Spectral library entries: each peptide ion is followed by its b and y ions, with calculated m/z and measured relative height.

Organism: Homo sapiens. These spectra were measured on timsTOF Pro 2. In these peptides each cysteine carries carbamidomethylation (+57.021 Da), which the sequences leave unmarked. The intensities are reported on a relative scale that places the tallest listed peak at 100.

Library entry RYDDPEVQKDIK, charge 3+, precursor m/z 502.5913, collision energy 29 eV
218.103 6 b3(2+)
260.197 14 y2
320.172 3 b2
324.143 1 b5(2+)
375.224 9 y3
388.664 15 b6(2+)
430.248 6 y7(2+)
435.199 17 b3
478.774 8 y8(2+)
503.319 10 y4
550.226 100 b4
566.275 6 b9(2+)
593.801 4 y10(2+)
623.789 16 b10(2+)
631.377 11 y5
647.278 11 b5
680.331 1 b11(2+)
730.446 14 y6
776.321 34 b6
859.488 7 y7
875.389 9 b7
1003.448 7 b8

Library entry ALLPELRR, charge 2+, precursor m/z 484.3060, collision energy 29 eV
298.213 100 b3
331.220 80 y2
444.304 89 y3
573.347 66 y4
670.399 71 y5
783.484 45 y6
793.493 17 b7

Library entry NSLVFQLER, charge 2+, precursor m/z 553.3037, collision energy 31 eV
417.246 97 y3
545.304 30 y4
561.303 73 b5
692.373 100 y5
791.441 62 y6
904.525 100 y7
991.557 62 y8

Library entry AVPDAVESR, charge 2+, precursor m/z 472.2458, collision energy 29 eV
262.151 11 y2
391.194 13 y3
490.262 11 y4
561.299 100 y5
676.326 68 y6
773.379 34 y7

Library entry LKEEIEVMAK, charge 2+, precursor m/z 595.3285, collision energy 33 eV
349.190 33 y3
371.229 97 b3
448.259 85 y4
500.271 36 b4
577.301 100 y5
690.385 33 y6
819.428 89 y7
841.467 64 b7
948.471 73 y8
972.507 70 b8

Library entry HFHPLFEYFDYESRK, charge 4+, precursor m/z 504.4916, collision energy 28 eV
316.669 100 b5(2+)
390.246 26 y3
422.194 19 b3
472.727 27 y7(2+)
618.780 37 y9(2+)
682.352 11 y5
692.314 42 y10(2+)
797.379 27 y6
797.383 19 y12(2+)
908.441 33 b7
1218.573 10 b9

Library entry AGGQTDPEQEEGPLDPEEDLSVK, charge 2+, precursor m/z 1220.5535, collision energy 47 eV
446.297 100 y4
530.221 25 b6
561.324 20 y5
690.367 64 y6
884.374 38 b9
916.462 45 y8
1142.460 61 b11
1241.626 18 y11
1298.647 43 y12
1409.618 45 b14
1524.645 39 b15

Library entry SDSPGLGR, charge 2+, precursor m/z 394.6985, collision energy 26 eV
203.066 15 b2
232.140 12 y2
290.098 3 b3
345.224 16 y3
402.246 51 y4
499.299 100 y5
586.331 40 y6
701.358 7 y7

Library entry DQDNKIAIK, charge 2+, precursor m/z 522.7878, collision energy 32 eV
244.093 100 b2
331.234 61 y3
359.120 84 b3
444.318 57 y4
473.163 73 b4
686.456 80 y6
714.342 50 b6
785.379 25 b7
801.483 50 y7
898.463 61 b8

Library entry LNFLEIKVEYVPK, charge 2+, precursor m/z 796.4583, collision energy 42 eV
228.134 44 b2
244.166 38 y2
343.234 84 y3
375.203 62 b3
488.287 100 b4
506.297 81 y4
617.329 91 b5
635.340 83 y5
730.413 14 b6
734.408 45 y6
858.508 30 b7
862.503 14 y7
975.587 30 y8
1104.630 40 y9
1217.714 55 y10
1249.683 32 b10
1348.751 14 b11